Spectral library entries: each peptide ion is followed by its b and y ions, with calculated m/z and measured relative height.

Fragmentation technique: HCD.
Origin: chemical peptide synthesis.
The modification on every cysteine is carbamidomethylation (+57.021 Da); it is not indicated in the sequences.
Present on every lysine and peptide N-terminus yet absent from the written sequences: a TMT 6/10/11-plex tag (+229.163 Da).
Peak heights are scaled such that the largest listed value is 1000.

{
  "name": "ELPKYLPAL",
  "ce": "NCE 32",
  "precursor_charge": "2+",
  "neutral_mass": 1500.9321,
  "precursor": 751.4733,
  "peaks": [[300.192, 160, "y3"], [359.213, 110, "b1"], [413.276, 20, "y4"], [463.807, 50, "b4^2"], [472.297, 130, "b2"], [545.339, 290, "b5^2"], [601.881, 1000, "b6^2"], [650.407, 60, "b7^2"], [685.926, 210, "b8^2"], [926.608, 10, "b4"], [1030.650, 80, "y7"], [1089.671, 40, "b5"], [1143.734, 30, "y8"], [1202.755, 80, "b6"]]
}

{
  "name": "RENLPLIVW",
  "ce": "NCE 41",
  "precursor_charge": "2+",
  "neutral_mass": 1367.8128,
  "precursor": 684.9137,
  "peaks": [[205.097, 260, "y1"], [304.166, 80, "y2"], [371.724, 120, "b4^2"], [386.271, 50, "b1"], [420.250, 1000, "b5^2"], [476.793, 780, "b6^2"], [515.314, 30, "b2"], [533.335, 130, "b7^2"], [629.357, 100, "b3"], [742.441, 200, "b4"], [839.494, 80, "b5"], [952.578, 670, "b6"], [1065.662, 140, "b7"]]
}

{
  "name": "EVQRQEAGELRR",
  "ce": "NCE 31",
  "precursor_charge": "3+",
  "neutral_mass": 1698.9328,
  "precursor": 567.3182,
  "peaks": [[175.119, 580, "y1"], [331.220, 30, "y2"], [351.206, 30, "y6^2"], [359.213, 40, "b1"], [371.724, 80, "b4^2"], [435.753, 30, "b5^2"], [444.304, 50, "y3"], [458.281, 30, "b2"], [500.275, 80, "b6^2"], [535.793, 30, "b7^2"], [564.304, 40, "b8^2"], [586.340, 30, "b3"], [621.837, 20, "y10^2"], [628.825, 290, "b9^2"], [671.371, 60, "y11^2"], [685.367, 90, "b10^2"], [701.405, 30, "y6"], [763.418, 1000, "b11^2"], [958.506, 50, "y8"], [1256.643, 20, "b9"], [1369.727, 30, "b10"]]
}

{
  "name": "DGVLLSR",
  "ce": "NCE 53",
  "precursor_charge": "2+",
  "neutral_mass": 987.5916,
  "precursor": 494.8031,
  "peaks": [[175.119, 680, "y1"], [262.151, 150, "y2"], [345.197, 300, "b1"], [375.235, 60, "y3"], [402.219, 1000, "b2"], [488.319, 40, "y4"], [501.287, 990, "b3"], [587.388, 20, "y5"], [614.371, 180, "b4"], [644.409, 180, "y6"]]
}

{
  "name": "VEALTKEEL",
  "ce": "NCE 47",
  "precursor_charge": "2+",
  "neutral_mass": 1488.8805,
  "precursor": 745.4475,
  "peaks": [[132.102, 20, "y1"], [329.239, 510, "b1"], [458.281, 1000, "b2"], [529.318, 720, "b3"], [550.858, 20, "b6^2"], [615.379, 10, "b7^2"], [642.402, 340, "b4"], [743.450, 110, "b5"], [747.445, 90, "y4"], [848.493, 80, "y5"], [961.577, 30, "y6"], [1032.614, 20, "y7"], [1161.656, 30, "y8"]]
}

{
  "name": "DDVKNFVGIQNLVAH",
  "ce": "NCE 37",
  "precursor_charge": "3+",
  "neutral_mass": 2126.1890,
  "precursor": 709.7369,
  "peaks": [[156.077, 830, "y1"], [227.114, 480, "y2"], [326.182, 60, "y3"], [345.197, 40, "b1"], [426.240, 10, "y8^2"], [439.266, 10, "y4"], [458.779, 50, "b4^2"], [460.224, 130, "b2"], [515.800, 170, "b5^2"], [559.292, 30, "b3"], [589.335, 290, "b6^2"], [638.869, 400, "b7^2"], [667.379, 770, "b8^2"], [723.922, 430, "b9^2"], [787.951, 510, "b10^2"], [844.972, 1000, "b11^2"], [851.473, 10, "y8"], [901.514, 220, "b12^2"], [916.550, 20, "b4"], [951.048, 60, "b13^2"], [986.567, 30, "b14^2"], [1030.593, 30, "b5"], [1177.662, 30, "b6"], [1276.730, 20, "b7"], [1333.752, 20, "b8"], [1446.836, 10, "b9"]]
}

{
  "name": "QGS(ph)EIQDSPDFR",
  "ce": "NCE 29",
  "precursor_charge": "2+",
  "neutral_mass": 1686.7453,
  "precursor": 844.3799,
  "peaks": [[175.119, 90, "y1"], [322.187, 1000, "y2"], [358.229, 120, "b1"], [415.250, 50, "b2"], [437.214, 20, "y3"], [534.267, 80, "y4"], [621.299, 590, "y5"], [711.291, 20, "b4"], [736.326, 40, "y6"], [824.375, 50, "b5"], [864.385, 40, "y7"], [977.469, 40, "y8"], [1067.461, 140, "b7"], [1106.511, 60, "y9"], [1154.493, 20, "b8"], [1366.573, 90, "b10"]]
}

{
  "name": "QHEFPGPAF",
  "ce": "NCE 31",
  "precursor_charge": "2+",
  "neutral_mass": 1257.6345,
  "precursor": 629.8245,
  "peaks": [[166.086, 30, "y1"], [237.123, 30, "y2"], [334.176, 260, "y3"], [358.229, 80, "b1"], [386.203, 350, "b4^2"], [391.198, 90, "y4"], [434.729, 40, "b5^2"], [463.240, 410, "b6^2"], [488.250, 460, "y5"], [495.288, 120, "b2"], [511.766, 70, "b7^2"], [547.285, 130, "b8^2"], [624.330, 660, "b3"], [635.319, 60, "y6"], [771.399, 1000, "b4"], [868.451, 30, "b5"], [925.473, 400, "b6"]]
}